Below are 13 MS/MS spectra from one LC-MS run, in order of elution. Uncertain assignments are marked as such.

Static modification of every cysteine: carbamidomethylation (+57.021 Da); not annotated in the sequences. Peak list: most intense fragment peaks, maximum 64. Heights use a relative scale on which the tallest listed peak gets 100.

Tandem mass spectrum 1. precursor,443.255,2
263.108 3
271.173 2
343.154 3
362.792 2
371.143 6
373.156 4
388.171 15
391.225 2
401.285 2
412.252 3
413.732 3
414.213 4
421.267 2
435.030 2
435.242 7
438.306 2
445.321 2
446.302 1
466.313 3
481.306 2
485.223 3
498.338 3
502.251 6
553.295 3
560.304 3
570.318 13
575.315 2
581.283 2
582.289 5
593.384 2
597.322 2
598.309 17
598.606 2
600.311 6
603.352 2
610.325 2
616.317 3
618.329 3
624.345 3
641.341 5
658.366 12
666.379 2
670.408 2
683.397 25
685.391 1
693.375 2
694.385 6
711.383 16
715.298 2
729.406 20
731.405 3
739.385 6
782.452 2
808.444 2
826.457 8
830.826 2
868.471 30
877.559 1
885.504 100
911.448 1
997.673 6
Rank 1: RACPLLR
Certainty: 0.99
Modified residues: only the fixed ones
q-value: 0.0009
Protein: Putative keratin-associated protein (A0A8K1W198)
Residues whose order the peaks leave open: none
Annotated peaks:
y2-NH3: 271.173
b3-NH3: 371.143
b3: 388.171
y3: 401.285
y4-NH3: 481.306
b4: 485.223
y4: 498.338
a5: 570.318
b5-NH3: 581.283
b5: 598.309
y5-NH3: 641.341
y5: 658.366
a6: 683.397
b6-H2O: 693.375
b6: 711.383
y6: 729.406
precursor: 885.504

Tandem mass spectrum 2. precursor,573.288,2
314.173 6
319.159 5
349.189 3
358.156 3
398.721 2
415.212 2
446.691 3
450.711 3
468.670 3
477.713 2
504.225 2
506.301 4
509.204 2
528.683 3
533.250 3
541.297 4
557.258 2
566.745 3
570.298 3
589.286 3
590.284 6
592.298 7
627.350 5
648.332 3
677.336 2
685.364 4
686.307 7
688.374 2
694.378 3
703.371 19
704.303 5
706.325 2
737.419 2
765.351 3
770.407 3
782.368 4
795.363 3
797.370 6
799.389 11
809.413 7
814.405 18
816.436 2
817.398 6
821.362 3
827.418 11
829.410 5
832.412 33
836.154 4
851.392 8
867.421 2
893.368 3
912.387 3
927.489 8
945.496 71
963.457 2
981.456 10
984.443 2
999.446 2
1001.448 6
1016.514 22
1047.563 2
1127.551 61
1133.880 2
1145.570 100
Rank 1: EALELRDGDK
Certainty: 0.99
Modified residues: none
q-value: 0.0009
Residues whose order the peaks leave open: E1-A2, R6-D7, G8-K10
Annotated peaks:
b3: 314.173
y3: 319.159
y5: 590.284
y6-H2O: 685.364
b6-H2O: 694.378
y6: 703.371
b7-H2O: 809.413
y7-H2O: 814.405
b7: 827.418
y7: 832.412
b8-NH3: 867.421
y8-H2O: 927.489
y8: 945.496
b9-H2O: 981.456
precursor: 1145.570

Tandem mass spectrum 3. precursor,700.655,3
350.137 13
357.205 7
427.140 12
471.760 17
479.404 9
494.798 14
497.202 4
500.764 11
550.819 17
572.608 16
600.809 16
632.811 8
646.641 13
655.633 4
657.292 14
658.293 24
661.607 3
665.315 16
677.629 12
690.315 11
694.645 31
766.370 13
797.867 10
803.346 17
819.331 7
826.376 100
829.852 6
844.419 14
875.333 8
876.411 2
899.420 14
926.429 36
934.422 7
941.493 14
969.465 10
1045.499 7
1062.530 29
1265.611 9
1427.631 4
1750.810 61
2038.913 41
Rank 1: M(ox)TTVGSQDTTGPM(ox)TRDELK
Certainty: 0.90
Modified residues: oxidation on M1 and oxidation on M13
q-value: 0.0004
Residues whose order the peaks leave open: M1-T2, S6-Q7, G11-K19
Annotated peaks:
b3: 350.137
y11-CH4SO(2+): 600.809
y11(2+): 632.811
y12(2+): 690.315
precursor-H2O(3+): 694.645
y14(2+): 797.867
b8-NH3: 819.331
y15(2+): 826.376
y17(2+): 926.429
y8-CH4SO: 941.493
y9-NH3: 1045.499
y9: 1062.530
y16: 1750.810

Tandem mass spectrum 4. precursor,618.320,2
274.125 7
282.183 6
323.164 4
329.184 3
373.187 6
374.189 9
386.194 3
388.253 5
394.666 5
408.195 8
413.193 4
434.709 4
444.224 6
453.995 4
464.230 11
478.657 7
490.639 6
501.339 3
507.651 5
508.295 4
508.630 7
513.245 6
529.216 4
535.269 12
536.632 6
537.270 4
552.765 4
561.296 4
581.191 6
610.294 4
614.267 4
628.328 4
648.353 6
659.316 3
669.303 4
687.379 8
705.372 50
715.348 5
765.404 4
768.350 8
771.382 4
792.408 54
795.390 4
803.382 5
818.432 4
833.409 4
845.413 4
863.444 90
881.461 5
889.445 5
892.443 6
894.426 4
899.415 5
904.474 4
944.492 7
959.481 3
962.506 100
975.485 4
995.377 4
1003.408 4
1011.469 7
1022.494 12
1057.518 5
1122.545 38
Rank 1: LCVASGIAESTK
Certainty: 0.99
Modified residues: only the fixed ones
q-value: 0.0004
Residues whose order the peaks leave open: E9-K12
Annotated peaks:
b2: 274.125
b3: 373.187
b4: 444.224
y4: 464.230
b5-H2O: 513.245
y5: 535.269
y11-H2O(2+): 552.765
y6: 648.353
y7: 705.372
y8: 792.408
y9: 863.444
y10-H2O: 944.492
y10: 962.506
y11: 1122.545

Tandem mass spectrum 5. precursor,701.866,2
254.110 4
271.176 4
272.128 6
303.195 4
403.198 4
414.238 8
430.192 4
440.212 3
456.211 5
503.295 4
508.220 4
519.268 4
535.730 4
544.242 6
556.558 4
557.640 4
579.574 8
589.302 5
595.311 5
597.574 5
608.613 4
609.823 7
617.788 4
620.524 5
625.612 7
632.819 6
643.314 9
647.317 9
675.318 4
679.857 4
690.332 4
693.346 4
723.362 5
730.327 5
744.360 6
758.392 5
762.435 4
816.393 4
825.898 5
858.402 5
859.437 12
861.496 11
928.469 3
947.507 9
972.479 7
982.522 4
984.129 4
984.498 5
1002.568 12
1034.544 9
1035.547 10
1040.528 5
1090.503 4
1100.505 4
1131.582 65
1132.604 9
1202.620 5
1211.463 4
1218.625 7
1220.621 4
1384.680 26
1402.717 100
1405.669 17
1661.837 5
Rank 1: SPSPSSPAFIEVGK
Certainty: 0.90
Modified residues: none
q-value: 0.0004
Residues whose order the peaks leave open: S1-P2, S6-F9, I10-E11, V12-K14
Annotated peaks:
b3-H2O: 254.110
b3: 272.128
y3: 303.195
internal-SPAF: 403.198
y4-H2O: 414.238
internal-PSSPA: 440.212
b5: 456.211
y12(2+): 609.823
precursor-NH3(2+): 693.346
b9: 858.402
y9: 947.507
y10: 1034.544
y10 13C: 1035.547
b11: 1100.505
y11: 1131.582
y12: 1218.625
precursor: 1402.717

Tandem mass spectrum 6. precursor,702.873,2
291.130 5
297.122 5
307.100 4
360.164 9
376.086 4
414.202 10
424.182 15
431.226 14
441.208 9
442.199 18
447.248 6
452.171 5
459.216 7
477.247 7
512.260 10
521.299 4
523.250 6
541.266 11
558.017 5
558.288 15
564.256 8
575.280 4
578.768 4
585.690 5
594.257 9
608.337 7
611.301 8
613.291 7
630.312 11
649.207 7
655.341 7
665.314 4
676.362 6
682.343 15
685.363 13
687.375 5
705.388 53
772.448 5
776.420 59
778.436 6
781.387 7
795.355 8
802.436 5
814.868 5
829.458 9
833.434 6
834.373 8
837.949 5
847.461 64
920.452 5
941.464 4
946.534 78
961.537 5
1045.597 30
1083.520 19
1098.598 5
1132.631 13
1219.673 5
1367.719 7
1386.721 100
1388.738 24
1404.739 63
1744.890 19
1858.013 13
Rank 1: QGSSVVAAPSFLGGK
Certainty: 0.99
Modified residues: none
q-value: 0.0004
Residues whose order the peaks leave open: Q1-G2, F11-K15
Annotated peaks:
b5-H2O: 441.208
b5: 459.216
y5: 521.299
b6-NH3: 541.266
b6: 558.288
y6: 608.337
b8-H2O: 682.343
y7-H2O: 687.375
y7: 705.388
y8: 776.420
y9-H2O: 829.458
y9: 847.461
y10: 946.534
y11: 1045.597
y12: 1132.631
y13: 1219.673
precursor: 1404.739

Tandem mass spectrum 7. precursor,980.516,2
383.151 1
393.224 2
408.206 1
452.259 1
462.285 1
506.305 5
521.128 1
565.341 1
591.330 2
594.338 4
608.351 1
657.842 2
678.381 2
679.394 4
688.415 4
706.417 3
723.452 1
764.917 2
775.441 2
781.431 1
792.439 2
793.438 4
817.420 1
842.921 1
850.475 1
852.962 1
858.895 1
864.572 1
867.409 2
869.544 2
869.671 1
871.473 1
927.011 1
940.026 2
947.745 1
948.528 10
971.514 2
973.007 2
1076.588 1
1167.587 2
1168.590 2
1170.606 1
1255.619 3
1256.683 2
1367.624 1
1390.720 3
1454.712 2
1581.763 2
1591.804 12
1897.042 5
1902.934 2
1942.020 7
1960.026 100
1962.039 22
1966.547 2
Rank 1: VGVLHSLSGTM(ox)AISETTLK
Certainty: 0.90
Modified residues: oxidation on M11
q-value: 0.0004
Residues whose order the peaks leave open: V1-L4, S6-L7, T10-S14, T16-K19
Annotated peaks:
y4: 462.285
b5: 506.305
y5: 591.330
b7-H2O: 688.415
b7: 706.417
b8-H2O: 775.441
b8: 793.438
b9: 850.475
precursor-H2O(2+): 971.514
y11: 1167.587
y11 13C: 1168.590
y14: 1454.712
b16-H2O: 1581.763
y15: 1591.804
precursor: 1960.026

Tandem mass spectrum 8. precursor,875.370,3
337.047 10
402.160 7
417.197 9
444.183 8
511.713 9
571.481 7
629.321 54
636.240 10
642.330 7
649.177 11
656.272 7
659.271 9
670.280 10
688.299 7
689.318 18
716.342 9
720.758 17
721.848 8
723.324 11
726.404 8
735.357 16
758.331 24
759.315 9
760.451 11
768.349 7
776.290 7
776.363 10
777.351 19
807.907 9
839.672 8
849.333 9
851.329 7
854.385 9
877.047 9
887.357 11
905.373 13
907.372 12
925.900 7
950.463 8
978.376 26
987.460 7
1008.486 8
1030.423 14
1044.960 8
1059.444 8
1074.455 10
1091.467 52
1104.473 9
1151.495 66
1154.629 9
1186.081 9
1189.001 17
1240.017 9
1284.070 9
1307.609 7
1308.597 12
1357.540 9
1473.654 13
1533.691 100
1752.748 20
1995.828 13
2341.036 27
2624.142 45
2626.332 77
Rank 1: TTDVTGNCELPEGVEM(ox)VM(ox)PGDNVK
Certainty: 0.90
Modified residues: oxidation on M16 and oxidation on M18
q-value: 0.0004
Residues whose order the peaks leave open: T1-V4, T5-N7, P11-E12, G13-V14, E15-V17, P19-K24
Annotated peaks:
b4: 417.197
y6: 629.321
internal-PEGVEM(ox): 659.271
b7: 689.318
y14-H2O(2+): 758.331
y7: 776.363
b8: 849.333
b9: 978.376
y19-H2O(2+): 1044.960
b10-NH3: 1074.455
b10: 1091.467
y20(2+): 1104.473
y10: 1151.495
y12: 1307.609
b13-NH3: 1357.540
b14: 1473.654
y14: 1533.691
b18: 1995.828
precursor: 2624.142

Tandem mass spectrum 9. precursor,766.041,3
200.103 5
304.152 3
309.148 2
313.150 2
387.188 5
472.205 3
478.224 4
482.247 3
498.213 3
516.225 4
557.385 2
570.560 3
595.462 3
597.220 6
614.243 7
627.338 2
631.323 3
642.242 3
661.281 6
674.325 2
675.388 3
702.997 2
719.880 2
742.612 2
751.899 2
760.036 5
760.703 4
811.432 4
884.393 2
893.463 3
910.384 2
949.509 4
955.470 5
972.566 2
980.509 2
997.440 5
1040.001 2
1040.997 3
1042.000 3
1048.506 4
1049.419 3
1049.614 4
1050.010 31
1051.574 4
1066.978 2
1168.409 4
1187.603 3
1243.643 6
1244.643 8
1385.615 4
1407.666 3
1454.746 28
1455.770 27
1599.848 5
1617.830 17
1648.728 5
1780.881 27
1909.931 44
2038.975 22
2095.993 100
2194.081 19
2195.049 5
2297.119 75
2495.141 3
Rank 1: TVGEEYYPLGHTQFNSVINK
Certainty: 0.99
Modified residues: none
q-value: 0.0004
Residues whose order the peaks leave open: P8-L9, H11-T12, Q13-K20
Annotated peaks:
b4: 387.188
b5-H2O: 498.213
b5: 516.225
b6-H2O: 661.281
b12(2+): 674.325
precursor-H2O(3+): 760.036
y8: 949.509
y16(2+): 955.470
y18-NH3(2+): 1040.001
y18(2+): 1048.506
b19-NH3(2+): 1066.978
y10: 1187.603
y11: 1244.643
y13: 1454.746
y14-H2O: 1599.848
y14: 1617.830
y15: 1780.881
y16: 1909.931
y17: 2038.975
y18: 2095.993
y19: 2195.049

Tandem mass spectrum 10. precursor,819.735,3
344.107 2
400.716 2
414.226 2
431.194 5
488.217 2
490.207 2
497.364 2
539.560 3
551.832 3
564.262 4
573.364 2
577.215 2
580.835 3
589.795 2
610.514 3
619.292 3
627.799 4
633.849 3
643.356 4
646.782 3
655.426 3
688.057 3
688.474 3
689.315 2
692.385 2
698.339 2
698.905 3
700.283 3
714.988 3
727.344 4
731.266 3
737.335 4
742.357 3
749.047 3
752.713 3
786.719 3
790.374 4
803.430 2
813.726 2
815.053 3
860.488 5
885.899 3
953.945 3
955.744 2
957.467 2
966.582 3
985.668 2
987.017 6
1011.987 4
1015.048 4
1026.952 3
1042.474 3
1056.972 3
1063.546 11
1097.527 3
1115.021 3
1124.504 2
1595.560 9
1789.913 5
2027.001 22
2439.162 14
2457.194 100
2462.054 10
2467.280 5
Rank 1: SPM(ox)VGTFYRSPSPSSPAFIEVGK
Certainty: 0.60
Other candidates: another sequence or form, 0.40
Annotated peaks:
b4: 431.194
b5: 488.217
y6: 692.385
b15-H2O(2+): 790.374
precursor-H2O(3+): 813.726
y8: 860.488
y20(2+): 1063.546
b10-H2O: 1124.504
y19: 2027.001
precursor: 2457.194

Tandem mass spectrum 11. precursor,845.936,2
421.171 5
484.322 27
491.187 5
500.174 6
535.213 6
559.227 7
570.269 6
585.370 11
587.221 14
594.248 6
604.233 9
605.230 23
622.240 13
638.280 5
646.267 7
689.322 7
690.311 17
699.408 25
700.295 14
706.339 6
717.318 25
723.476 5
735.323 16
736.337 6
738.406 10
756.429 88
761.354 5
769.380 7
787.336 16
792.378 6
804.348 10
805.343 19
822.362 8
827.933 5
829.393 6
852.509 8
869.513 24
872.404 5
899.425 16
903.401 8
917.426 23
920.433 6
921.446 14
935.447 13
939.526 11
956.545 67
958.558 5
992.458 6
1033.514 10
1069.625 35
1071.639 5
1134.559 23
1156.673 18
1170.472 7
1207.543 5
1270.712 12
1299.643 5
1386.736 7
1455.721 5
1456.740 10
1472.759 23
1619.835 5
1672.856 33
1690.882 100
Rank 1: AFSDNSLSIGNTPLVR
Certainty: 0.99
Modified residues: none
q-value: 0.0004
Residues whose order the peaks leave open: S3-D4, P13-R16
Annotated peaks:
b4: 421.171
y4: 484.322
b5: 535.213
y5: 585.370
a6: 594.248
b6-H2O: 604.233
b6: 622.240
y6: 699.408
b7-H2O: 717.318
b7: 735.323
y7-H2O: 738.406
y7: 756.429
b8-H2O: 804.348
b8-NH3: 805.343
b8: 822.362
y8: 869.513
b9-H2O: 917.426
b9: 935.447
y9-NH3: 939.526
y9: 956.545
b10: 992.458
y10: 1069.625
y11: 1156.673
b12: 1207.543
y12: 1270.712
y14-NH3: 1455.721
y14: 1472.759
y15: 1619.835

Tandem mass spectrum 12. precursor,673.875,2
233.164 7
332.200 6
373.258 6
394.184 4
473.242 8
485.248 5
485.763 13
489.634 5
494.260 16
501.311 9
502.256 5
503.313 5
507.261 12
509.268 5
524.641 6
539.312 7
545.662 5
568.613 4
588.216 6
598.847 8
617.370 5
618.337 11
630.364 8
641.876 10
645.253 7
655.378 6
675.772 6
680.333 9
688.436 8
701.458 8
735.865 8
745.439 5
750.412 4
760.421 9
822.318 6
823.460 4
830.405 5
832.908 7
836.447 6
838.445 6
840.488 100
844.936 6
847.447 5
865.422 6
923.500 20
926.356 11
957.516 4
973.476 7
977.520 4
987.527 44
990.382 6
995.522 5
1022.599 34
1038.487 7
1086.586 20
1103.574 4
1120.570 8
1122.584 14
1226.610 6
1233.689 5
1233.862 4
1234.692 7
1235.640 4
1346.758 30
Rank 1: IFVM(ox)PLEQVVR
Certainty: 0.99
Modified residues: oxidation on M4
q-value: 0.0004
Residues whose order the peaks leave open: P5-L6, V9-R11
Annotated peaks:
a2: 233.164
y3: 373.258
y8-NH3(2+): 485.763
y8(2+): 494.260
y4: 501.311
b4: 507.261
y5: 630.364
precursor-CH4SO(2+): 641.876
y7-NH3: 823.460
y7: 840.488
y8: 987.527
y9-CH4SO: 1022.599
y9: 1086.586
y10: 1233.689
y10 13C: 1234.692

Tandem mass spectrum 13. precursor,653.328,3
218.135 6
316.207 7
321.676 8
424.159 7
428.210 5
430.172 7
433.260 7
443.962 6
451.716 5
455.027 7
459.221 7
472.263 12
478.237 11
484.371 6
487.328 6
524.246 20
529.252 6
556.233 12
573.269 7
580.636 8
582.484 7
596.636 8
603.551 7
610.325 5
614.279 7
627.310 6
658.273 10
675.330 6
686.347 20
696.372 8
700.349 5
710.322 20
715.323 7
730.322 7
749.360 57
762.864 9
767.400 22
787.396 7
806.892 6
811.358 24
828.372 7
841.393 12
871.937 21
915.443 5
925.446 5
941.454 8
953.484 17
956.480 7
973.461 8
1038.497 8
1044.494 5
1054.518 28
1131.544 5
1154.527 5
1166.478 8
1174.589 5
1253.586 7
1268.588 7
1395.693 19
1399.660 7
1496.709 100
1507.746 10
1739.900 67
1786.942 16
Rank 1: AFPFVDNITWASHIDPK
Certainty: 0.90
Modified residues: none
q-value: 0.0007
Residues whose order the peaks leave open: A1-F2, P3-I8, S12-K17
Annotated peaks:
y6: 696.372
y7: 767.400
y8: 953.484
y9: 1054.518
y15: 1739.900

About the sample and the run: The sample was digested using trypsin. Acquired on timsTOF Pro.